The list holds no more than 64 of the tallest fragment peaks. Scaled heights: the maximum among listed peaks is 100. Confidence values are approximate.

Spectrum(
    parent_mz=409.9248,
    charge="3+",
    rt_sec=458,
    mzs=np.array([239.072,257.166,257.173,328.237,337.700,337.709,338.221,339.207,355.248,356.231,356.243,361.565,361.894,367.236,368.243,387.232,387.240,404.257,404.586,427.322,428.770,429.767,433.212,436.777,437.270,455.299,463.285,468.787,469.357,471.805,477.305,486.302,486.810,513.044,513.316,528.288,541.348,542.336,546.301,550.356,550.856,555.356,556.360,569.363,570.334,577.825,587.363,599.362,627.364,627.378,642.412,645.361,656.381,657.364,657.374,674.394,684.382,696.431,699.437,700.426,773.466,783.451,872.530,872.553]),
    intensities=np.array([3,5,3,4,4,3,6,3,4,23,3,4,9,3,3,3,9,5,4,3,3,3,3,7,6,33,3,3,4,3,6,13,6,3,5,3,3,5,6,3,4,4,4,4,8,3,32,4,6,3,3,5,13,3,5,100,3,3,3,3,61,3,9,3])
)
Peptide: GAKVVVSGGRGLK (99%)
Calculated monoisotopic mass: 1226.7459 Da
Precursor error: +5.4 ppm
Matched intensity: 67%
Backbone bonds with an ion: 6 of 12
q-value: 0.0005
Protein: Electron transfer flavoprotein subunit alpha, mitochondrial (Etfa, Q99LC5)
Observed mass: 1226.753 Da
Fragment matches:
a4 328.237
y7 2+ 337.700
b4-H2O 338.221
b4-NH3 339.207
b4 356.231
y11 3+ 367.236
y8 2+ 387.232
y9 2+ 436.777
b5 455.299
y10-H2O 2+ 477.305
y10 2+ 486.302
y5-NH3 513.316
y11-H2O 2+ 541.348
y11 2+ 550.356
y11 2+ iso1 550.856
y6-NH3 570.334
y6 587.363
y7-H2O 656.381
y7-NH3 657.364
y7 674.394
y8 773.466
y9 872.530

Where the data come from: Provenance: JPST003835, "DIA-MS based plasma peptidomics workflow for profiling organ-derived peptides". Sample: Mus musculus. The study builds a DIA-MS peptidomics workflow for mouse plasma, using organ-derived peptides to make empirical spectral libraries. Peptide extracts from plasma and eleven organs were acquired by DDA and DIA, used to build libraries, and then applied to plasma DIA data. Conditions of this sample: material: liver; extract: endogenous peptide extract. These peptides were analyzed without prior protease digestion. Instrument of acquisition: timsTOF HT.